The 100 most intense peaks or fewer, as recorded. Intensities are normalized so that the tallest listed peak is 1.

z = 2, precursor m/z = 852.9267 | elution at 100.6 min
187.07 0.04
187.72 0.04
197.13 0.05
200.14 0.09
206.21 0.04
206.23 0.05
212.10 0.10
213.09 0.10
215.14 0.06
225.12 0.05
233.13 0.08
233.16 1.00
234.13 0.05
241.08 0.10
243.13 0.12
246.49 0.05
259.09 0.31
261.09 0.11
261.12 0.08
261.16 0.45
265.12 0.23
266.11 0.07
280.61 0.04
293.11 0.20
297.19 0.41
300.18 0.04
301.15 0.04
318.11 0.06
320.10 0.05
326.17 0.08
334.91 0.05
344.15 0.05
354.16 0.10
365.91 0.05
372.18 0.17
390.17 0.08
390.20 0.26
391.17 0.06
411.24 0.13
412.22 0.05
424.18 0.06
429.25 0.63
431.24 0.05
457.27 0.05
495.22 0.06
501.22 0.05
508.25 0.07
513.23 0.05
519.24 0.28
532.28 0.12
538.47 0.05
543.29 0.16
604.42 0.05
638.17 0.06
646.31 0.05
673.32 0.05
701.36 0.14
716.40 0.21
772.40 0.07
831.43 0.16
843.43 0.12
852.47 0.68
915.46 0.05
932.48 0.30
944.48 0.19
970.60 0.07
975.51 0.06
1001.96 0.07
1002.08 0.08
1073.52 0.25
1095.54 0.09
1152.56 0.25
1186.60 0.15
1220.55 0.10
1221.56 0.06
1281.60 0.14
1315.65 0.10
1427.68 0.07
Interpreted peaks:
429.25: y4
543.29: y5
701.36: y7
772.40: y8
843.43: y9
944.48: y10
1073.52: y11
1186.60: y12
1315.65: y13
261.16: b2
390.20: b3
519.24: b4
411.24: y4-H2O
412.22: y4-NH3
233.16: a2
200.14: int. AK
212.10: int. NP
215.14: int. IE-CO
225.12: int. IE-H2O
241.08: int. EE-H2O
243.13: int. IE
259.09: int. EE
297.19: int. PAK
301.15: int. AASA
354.16: int. IEE-H2O
372.18: int. IEE
501.22: int. EEIE
Putative peptide: FIEEIETAASANPAKN (prob. 0.95)
Molecular formula: C74H117N19O27; Error: +1.3 ppm; Cleavages seen: 10 of 15; Source protein: Phosphoglucomutase/phosphomannomutase family protein (CT0260, Q8KFR2); Species: Chlorobaculum tepidum; Observed mass: 1703.839 Da; Order taken from the database: F1-I2, S10-A11, P13-N16

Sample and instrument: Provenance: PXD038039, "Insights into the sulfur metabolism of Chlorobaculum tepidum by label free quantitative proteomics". The sample was taken from Chlorobaculum tepidum TLS. Sample details: material: whole cell lysate; time: 40 hours post incubation. Enzymatic digestion was performed using trypsin. Fragmentation method: HCD.